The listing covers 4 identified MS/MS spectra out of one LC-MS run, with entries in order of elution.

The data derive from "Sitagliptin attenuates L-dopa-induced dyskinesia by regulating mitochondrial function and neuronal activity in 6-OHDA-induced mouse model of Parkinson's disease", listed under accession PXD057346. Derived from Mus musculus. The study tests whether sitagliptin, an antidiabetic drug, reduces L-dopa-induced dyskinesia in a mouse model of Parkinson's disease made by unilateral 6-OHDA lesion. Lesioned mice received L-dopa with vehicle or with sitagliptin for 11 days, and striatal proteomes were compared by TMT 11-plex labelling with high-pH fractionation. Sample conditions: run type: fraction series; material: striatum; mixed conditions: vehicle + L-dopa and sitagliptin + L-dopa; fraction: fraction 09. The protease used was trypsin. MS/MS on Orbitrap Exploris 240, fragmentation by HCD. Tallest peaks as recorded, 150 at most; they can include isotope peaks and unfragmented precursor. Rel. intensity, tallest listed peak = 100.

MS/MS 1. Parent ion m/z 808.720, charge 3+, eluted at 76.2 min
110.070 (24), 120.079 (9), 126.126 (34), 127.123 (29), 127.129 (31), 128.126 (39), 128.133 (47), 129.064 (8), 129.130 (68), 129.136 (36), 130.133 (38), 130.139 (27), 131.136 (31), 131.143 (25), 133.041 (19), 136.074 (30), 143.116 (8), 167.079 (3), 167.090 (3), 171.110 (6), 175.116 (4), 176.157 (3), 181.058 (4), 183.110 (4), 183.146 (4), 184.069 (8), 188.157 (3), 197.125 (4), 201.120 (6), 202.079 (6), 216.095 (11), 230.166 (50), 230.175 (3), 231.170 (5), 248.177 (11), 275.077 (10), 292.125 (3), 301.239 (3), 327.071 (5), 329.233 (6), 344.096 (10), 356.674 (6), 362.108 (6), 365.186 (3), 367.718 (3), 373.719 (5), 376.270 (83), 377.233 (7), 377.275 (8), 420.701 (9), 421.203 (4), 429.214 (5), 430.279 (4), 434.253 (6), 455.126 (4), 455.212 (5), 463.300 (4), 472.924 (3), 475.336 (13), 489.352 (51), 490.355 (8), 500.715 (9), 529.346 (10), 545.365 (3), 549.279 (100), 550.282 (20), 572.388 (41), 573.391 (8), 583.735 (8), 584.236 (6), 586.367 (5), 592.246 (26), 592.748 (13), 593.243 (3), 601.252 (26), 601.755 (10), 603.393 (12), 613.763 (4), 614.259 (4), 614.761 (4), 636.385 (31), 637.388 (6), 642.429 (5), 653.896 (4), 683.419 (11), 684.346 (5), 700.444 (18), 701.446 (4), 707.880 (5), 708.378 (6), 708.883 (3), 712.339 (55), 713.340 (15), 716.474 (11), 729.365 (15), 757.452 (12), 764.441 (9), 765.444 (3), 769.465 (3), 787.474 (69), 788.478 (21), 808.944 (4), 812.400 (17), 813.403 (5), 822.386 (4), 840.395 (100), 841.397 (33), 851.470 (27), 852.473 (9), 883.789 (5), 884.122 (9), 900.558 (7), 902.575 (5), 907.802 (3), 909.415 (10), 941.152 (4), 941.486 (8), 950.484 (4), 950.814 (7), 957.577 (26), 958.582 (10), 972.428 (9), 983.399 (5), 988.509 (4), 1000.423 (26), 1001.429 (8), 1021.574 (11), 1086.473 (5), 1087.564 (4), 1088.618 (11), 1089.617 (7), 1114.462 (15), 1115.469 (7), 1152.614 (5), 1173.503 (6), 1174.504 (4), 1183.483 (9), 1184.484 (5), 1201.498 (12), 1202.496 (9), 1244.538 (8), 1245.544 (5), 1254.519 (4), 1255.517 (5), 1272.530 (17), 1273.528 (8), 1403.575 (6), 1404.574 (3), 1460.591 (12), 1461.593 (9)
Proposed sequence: (tmt)-FGDYQC(cam)NSAMGISQM(ox)LK(tmt) (confidence 0.99)
Mods: a TMT 6/10/11-plex tag on the N-terminus, carbamidomethylation on C6, oxidation on M15 and a TMT 6/10/11-plex tag on K17
Molecular formula: C98[13C]8H168N24[15N]2O32S3
Matched intensity: 79%
Backbone bonds with an ion: 16 of 16
From protein: Arginine--tRNA ligase, cytoplasmic (Rars1, Q9D0I9)
Organism: Mus musculus
Labelled peaks: 120.079 (imm F); 126.126 (tag reporter); 127.123 (tag reporter); 127.129 (tag reporter); 128.126 (tag reporter); 128.133 (tag reporter); 129.130 (tag reporter); 129.136 (tag reporter); 130.133 (tag reporter); 130.139 (tag reporter); 131.136 (tag reporter); 131.143 (tag reporter); 133.041 (imm C(cam)); 136.074 (imm Y); 143.116 (int GI-CO); 171.110 (int GI); 183.110 (int IS-H2O); 184.069 (int NS-H2O); 201.120 (int IS); 202.079 (int NS); 216.095 (int SQ); 230.166 (tag ion); 231.170 (tag ion 13C); 275.077 (int C(cam)N); 292.125 (int YQ); 344.096 (int C(cam)NS-H2O); 362.108 (int C(cam)NS); 376.270 (y1+); 377.233 (b1+); 377.275 (y1+ 13C); 434.253 (b2+); 489.352 (y2+); 490.355 (y2+ 13C); 549.279 (b3+); 550.282 (b3+ 13C); 572.388 (y3-CH4SO+); 573.391 (y3-CH4SO+ 13C); 636.385 (y3+); 637.388 (y3+ 13C); 684.346 (a4+); 700.444 (y4-CH4SO+); 701.446 (y4-CH4SO+ 13C); 712.339 (b4+); 713.340 (b4+ 13C); 764.441 (y4+); 765.444 (y4+ 13C); 787.474 (y5-CH4SO+); 788.478 (y5-CH4SO+ 13C); 812.400 (a5+); 813.403 (a5+ 13C); 822.386 (b5-H2O+); 840.395 (b5+); 841.397 (b5+ 13C); 851.470 (y5+); 852.473 (y5+ 13C); 900.558 (y6-CH4SO+); 957.577 (y7-CH4SO+); 958.582 (y7-CH4SO+ 13C); 972.428 (a6+); 983.399 (b6-NH3+); 1000.423 (b6+); 1001.429 (b6+ 13C); 1021.574 (y7+); 1086.473 (a7+); 1088.618 (y8-CH4SO+); 1089.617 (y8-CH4SO+ 13C); 1114.462 (b7+); 1115.469 (b7+ 13C); 1152.614 (y8+); 1173.503 (a8+); 1174.504 (a8+ 13C); 1183.483 (b8-H2O+); 1184.484 (b8-H2O+ 13C); 1201.498 (b8+); 1202.496 (b8+ 13C); 1244.538 (a9+); 1245.544 (a9+ 13C); 1254.519 (b9-H2O+); 1255.517 (b9-H2O+ 13C); 1272.530 (b9+); 1273.528 (b9+ 13C); 1403.575 (b10+); 1404.574 (b10+ 13C); 1460.591 (b11+); 1461.593 (b11+ 13C)

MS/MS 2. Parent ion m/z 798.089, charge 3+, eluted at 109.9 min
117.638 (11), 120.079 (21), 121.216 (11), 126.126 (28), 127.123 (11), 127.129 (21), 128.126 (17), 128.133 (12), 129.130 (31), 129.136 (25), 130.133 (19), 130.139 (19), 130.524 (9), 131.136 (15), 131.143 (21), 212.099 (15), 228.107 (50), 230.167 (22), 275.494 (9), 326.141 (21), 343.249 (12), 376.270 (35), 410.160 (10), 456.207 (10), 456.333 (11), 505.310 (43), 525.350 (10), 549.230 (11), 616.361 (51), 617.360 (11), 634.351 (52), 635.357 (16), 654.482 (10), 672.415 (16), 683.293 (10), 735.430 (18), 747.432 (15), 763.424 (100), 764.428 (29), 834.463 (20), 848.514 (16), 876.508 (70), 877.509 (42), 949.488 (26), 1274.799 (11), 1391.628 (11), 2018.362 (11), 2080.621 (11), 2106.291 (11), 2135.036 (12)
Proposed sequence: (tmt)-LLC(cam)FLPNNELDSLEEK(tmt) (confidence 0.99)
Mods: a TMT 6/10/11-plex tag on the N-terminus, carbamidomethylation on C3 and a TMT 6/10/11-plex tag on K16
Molecular formula: C101[13C]8H176N22[15N]2O33S
Matched intensity: 79%
Backbone bonds with an ion: 11 of 15
From protein: E3 ubiquitin-protein ligase listerin (Ltn1, Q6A009)
Organism: Mus musculus
Labelled peaks: 120.079 (imm F); 126.126 (tag reporter); 127.123 (tag reporter); 127.129 (tag reporter); 128.126 (tag reporter); 128.133 (tag reporter); 129.130 (tag reporter); 129.136 (tag reporter); 130.133 (tag reporter); 130.139 (tag reporter); 131.136 (tag reporter); 131.143 (tag reporter); 212.099 (int PN); 230.167 (tag ion); 326.141 (int PNN); 343.249 (b1+); 376.270 (y1+); 456.333 (b2+); 505.310 (y2+); 616.361 (b3+); 617.360 (b3+ 13C); 634.351 (y3+); 635.357 (y3+ 13C); 683.293 (int PNNELD); 735.430 (a4+); 747.432 (y4+); 763.424 (b4+); 764.428 (b4+ 13C); 834.463 (y5+); 848.514 (a5+); 876.508 (b5+); 877.509 (b5+ 13C); 949.488 (y6+)

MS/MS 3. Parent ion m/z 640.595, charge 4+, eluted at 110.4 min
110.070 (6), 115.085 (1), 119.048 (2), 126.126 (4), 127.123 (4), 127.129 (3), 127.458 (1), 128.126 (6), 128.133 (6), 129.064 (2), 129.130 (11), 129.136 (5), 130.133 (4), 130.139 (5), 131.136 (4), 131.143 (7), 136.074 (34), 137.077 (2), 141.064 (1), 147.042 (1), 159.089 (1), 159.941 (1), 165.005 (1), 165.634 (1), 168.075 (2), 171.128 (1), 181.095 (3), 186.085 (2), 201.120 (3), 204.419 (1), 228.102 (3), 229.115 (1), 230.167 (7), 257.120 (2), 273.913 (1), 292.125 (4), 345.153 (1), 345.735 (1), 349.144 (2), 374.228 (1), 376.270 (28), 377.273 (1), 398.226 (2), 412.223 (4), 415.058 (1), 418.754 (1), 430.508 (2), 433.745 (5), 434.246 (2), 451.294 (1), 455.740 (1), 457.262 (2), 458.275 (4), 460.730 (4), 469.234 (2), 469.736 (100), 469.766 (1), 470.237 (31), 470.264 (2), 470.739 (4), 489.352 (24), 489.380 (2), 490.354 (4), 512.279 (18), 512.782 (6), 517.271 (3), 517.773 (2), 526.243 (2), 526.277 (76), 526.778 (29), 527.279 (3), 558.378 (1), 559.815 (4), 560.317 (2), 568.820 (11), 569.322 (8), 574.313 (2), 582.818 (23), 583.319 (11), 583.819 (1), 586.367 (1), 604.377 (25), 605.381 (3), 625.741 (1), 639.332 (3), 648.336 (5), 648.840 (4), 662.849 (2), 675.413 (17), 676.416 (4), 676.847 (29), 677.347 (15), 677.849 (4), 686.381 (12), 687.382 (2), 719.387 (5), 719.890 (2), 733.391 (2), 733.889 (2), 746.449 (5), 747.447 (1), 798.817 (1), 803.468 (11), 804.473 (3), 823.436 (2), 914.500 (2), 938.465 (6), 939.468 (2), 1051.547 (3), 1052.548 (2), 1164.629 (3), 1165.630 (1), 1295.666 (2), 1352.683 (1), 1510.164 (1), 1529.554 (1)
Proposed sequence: (tmt)-IDLDHDLIMGIYQGAADLK(tmt) (confidence 0.99)
Mods: a TMT 6/10/11-plex tag on the N-terminus and a TMT 6/10/11-plex tag on K19
Molecular formula: C109[13C]8H189N25[15N]2O34S
Matched intensity: 84%
Backbone bonds with an ion: 15 of 18
From protein: E3 ubiquitin/ISG15 ligase TRIM25 (Trim25, Q61510)
Organism: Mus musculus
Labelled peaks: 110.070 (imm H); 126.126 (tag reporter); 127.123 (tag reporter); 127.129 (tag reporter); 128.126 (tag reporter); 128.133 (tag reporter); 129.064 (int GA); 129.130 (tag reporter); 129.136 (tag reporter); 130.133 (tag reporter); 130.139 (tag reporter); 131.136 (tag reporter); 131.143 (tag reporter); 136.074 (imm Y); 137.077 (imm Y 13C); 186.085 (int QG); 201.120 (int DL-CO); 229.115 (int DL); 230.167 (tag ion); 257.120 (int QGA); 292.125 (int YQ); 349.144 (int YQG); 376.270 (y1+); 377.273 (y1+ 13C); 412.223 (b5++); 457.262 (y7-H2O++); 458.275 (b2+); 460.730 (b6-H2O++); 469.736 (b6++); 470.237 (b6++ 13C); 470.739 (b6++ 13C2); 489.352 (y2+); 490.354 (y2+ 13C); 517.271 (b7-H2O++); 517.773 (b7-H2O++ 13C); 526.277 (b7++); 526.778 (b7++ 13C); 527.279 (b7++ 13C2); 582.818 (b8++); 583.319 (b8++ 13C); 583.819 (b8++ 13C2); 586.367 (y3-H2O+); 604.377 (y3+); 605.381 (y3+ 13C); 648.336 (b9++); 648.840 (b9++ 13C); 675.413 (y4+); 676.416 (y4+ 13C); 676.847 (b10++); 677.347 (b10++ 13C); 677.849 (b10++ 13C2); 686.381 (b4+); 687.382 (b4+ 13C); 733.391 (b11++); 733.889 (b11++ 13C); 746.449 (y5+); 747.447 (y5+ 13C); 803.468 (y6+); 804.473 (y6+ 13C); 823.436 (b5+); 914.500 (y7-NH3+); 938.465 (b6+); 939.468 (b6+ 13C); 1051.547 (b7+); 1052.548 (b7+ 13C); 1164.629 (b8+); 1165.630 (b8+ 13C); 1295.666 (b9+); 1352.683 (b10+)

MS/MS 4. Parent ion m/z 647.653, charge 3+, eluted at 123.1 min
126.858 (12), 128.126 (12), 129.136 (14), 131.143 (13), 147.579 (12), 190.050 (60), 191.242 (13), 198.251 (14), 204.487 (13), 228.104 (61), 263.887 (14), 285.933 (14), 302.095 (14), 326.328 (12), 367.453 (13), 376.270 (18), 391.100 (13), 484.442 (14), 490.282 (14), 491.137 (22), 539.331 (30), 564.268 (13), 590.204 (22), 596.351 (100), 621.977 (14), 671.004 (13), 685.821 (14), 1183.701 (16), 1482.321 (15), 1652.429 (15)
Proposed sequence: (ac)-M(ox)EGDVLDTLEALGYK(tmt) (confidence 0.90)
Mods: acetylation on the N-terminus, oxidation on M1 and a TMT 6/10/11-plex tag on K15
Molecular formula: C82[13C]4H138N17[15N]O30S
Matched intensity: 49%
Backbone bonds with an ion: 6 of 14
From protein: Protein FAM98B (Fam98b, Q80VD1)
Organism: Mus musculus
Labelled peaks: 128.126 (tag reporter); 129.136 (tag reporter); 131.143 (tag reporter); 190.050 (b1+); 302.095 (int EGD); 376.270 (y1+); 491.137 (b4+); 539.331 (y2+); 590.204 (b5+); 596.351 (y3+)